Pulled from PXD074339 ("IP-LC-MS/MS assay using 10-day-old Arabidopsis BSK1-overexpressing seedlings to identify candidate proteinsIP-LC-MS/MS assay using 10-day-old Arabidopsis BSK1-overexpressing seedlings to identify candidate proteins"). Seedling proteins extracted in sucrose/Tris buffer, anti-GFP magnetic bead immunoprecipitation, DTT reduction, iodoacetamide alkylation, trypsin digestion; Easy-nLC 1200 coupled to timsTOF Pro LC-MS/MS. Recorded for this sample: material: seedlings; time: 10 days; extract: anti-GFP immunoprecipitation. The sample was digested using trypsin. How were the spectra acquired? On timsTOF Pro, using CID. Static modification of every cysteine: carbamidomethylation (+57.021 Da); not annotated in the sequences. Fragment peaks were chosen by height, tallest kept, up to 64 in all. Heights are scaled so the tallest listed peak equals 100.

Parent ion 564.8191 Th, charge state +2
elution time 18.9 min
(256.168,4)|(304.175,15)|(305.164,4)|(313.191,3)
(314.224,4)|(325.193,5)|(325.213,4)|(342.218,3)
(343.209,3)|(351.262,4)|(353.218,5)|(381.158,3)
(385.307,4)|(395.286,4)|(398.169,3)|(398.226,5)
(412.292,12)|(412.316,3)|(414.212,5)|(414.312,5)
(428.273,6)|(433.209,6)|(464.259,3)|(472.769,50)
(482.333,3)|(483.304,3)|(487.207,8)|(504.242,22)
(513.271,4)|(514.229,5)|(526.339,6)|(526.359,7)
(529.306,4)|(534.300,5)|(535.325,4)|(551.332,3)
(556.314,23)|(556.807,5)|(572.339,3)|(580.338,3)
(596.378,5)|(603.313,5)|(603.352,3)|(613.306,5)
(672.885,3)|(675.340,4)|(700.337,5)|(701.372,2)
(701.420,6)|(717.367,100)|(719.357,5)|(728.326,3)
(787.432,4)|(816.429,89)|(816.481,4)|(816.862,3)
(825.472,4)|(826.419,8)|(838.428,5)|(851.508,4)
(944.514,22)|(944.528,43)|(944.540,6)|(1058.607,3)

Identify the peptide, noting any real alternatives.
AIKVNVAEER, 0.99

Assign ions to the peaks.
{"internal VNV": 313.191, "internal KVN": 342.218, "b4": 412.292, "y3": 433.209, "y8-NH3 2+": 464.259, "y8 2+": 472.769, "y4-NH3": 487.207, "y4": 504.242, "b5": 526.339, "y9 2+": 529.306, "precursor-NH3 2+": 556.314, "y5": 603.313, "y6-NH3": 700.337, "y6": 717.367, "y7": 816.429, "b8": 825.472, "y8": 944.514}

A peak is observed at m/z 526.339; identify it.
m/z 526.339 is identified as b5, representing the first 5 residues (AIKVN), charge 1+.

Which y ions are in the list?
y3, y4, y5, y6, y7, y8 and y9.